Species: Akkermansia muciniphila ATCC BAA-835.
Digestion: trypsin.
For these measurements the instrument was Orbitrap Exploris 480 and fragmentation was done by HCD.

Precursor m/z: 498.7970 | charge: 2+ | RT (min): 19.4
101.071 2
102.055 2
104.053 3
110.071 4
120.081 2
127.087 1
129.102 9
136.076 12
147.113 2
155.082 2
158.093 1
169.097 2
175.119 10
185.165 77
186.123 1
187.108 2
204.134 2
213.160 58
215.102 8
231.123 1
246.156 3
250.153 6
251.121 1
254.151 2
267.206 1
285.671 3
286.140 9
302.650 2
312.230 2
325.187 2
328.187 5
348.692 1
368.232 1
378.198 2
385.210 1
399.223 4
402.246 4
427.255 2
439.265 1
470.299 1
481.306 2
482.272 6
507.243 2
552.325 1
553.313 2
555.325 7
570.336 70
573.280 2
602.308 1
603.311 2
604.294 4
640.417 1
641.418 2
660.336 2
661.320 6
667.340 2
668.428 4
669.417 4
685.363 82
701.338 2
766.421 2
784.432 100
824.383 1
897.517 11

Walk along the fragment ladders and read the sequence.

The 2+ precursor ion, m/z 498.7970, has neutral mass 995.579 Da.

Reading from the C-terminal end, the y series starts at water plus a proton (19.018):
y1 175.119: +156.101 = R
y2 246.156: +71.037 = A
y? 402.246: +156.090 = a gap (could be R, or G + V, in either order)
y? 570.336: +168.090 = a gap (could be A + P, in either order)
y? 685.363: +115.027 = D
y? 784.432: +99.069 = V
y? 897.517: +113.085 = L/I
From: last y ion; to: whole peptide (MH+); difference: 99.07 = V

Series: b; read from: N-terminus; start: a proton (1.007):
b2 213.160: +212.153 = a gap (could be L/I + V, in either order)
b3 312.230: +99.070 = V
b4 427.255: +115.025 = D

From these steps alone: VLVD<gap 168.090><gap 156.090>AR. Read L as L or I.

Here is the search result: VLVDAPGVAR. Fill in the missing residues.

The gap of 168.090 is AP, calculated 168.090.
The gap of 156.090 is GV, calculated 156.090.
Total: 995.576 Da calculated, 995.579 Da from the precursor.

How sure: 0.99
Peak annotations:
127.09 internal-PG-CO
155.08 internal-PG
158.09 y1-NH3
169.10 internal-AP
175.12 y1
185.17 a2
187.11 internal-VD-CO
213.16 b2
215.10 internal-VD
246.16 y2
250.15 y5^2+
254.15 internal-PGV
285.67 y6^2+
286.14 internal-VDA
312.23 b3
325.19 internal-APGV
328.19 internal-LVD
399.22 internal-LVDA
402.25 y4
427.26 b4
482.27 y5-NH3
553.31 y6-NH3
570.34 y6
685.36 y7
766.42 y8-H2O
784.43 y8
897.52 y9
Looks chimeric with: GRIVEIYGPESSGK (3+), giving y1 147.11, y2 204.13, y4 378.20, y5 507.24, b5 555.33, y6 604.29, y7 661.32, y8 824.38